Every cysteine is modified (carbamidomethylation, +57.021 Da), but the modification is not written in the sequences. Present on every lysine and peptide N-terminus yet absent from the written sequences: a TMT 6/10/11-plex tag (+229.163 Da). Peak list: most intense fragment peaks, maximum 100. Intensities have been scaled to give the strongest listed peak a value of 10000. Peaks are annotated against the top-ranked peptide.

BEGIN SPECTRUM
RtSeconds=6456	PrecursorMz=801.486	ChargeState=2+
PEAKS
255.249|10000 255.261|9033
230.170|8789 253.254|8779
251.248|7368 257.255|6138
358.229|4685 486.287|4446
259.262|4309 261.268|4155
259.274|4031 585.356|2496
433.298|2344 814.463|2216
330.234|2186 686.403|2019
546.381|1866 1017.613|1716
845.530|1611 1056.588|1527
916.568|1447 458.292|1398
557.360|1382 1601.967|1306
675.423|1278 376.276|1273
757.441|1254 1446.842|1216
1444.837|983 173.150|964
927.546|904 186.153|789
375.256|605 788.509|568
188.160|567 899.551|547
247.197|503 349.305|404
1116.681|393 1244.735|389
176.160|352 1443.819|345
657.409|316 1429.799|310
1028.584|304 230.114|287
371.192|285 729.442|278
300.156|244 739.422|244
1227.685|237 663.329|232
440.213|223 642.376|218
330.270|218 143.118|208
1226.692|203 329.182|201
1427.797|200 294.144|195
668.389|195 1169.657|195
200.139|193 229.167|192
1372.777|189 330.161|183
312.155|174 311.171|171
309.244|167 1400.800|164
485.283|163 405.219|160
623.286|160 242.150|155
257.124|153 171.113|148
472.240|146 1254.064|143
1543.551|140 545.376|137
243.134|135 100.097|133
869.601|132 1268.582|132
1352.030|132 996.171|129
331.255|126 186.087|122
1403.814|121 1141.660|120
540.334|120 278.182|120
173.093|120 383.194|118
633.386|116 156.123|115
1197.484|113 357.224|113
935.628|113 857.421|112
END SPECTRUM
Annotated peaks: y(1) 376.276, y(2) 433.298, y(3) 546.381, y(4) 675.423, y(5) 788.509, y(6) 845.530, y(7) 916.568, y(8) 1017.613, y(9) 1116.681, y(10) 1244.735, b(1) 358.229, b(2) 486.287, b(3) 585.356, b(4) 686.403, b(5) 757.441, b(6) 814.463, b(7) 927.546, b(8) 1056.588, b(10) 1226.692, y(4)-H2O 657.409, b(4)-H2O 668.389, a(1) 330.234, a(2) 458.292, a(3) 557.360, a(5) 729.442, a(7) 899.551, precursor 1601.967, int TAG 230.114, int AGL 242.150, int GLE 300.156, int QVT-H2O 311.171, int QVT 329.182, int AGLE 371.192, cleaved tag 230.170, b(10)+i 1227.685
Suggested sequence: QQVTAGLELGK (prob. 0.99)
Modifications: only the fixed ones | Formula: C65[13C]8H126N16[15N]2O21 | Intensity explained: 43% | Taxon: Mytilus galloprovincialis | Precursor neutral mass: 1600.957 Da | Order not fixed by the main ion series: none

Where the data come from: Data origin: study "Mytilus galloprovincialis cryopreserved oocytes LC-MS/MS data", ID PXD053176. Organism(s): Mytilus galloprovincialis. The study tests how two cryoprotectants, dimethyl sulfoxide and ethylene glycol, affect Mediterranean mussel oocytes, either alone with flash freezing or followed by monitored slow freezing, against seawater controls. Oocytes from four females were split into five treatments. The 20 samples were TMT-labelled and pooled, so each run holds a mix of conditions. Sample details: material: oocytes; multiplexed conditions: seawater control, DMSO 1.5 M, ethylene glycol 1.5 M, each cryoprotectant with flash freezing or monitored slow freezing; fraction: 4. Protein digestion was performed with trypsin. Which instrument? LTQ Orbitrap Elite.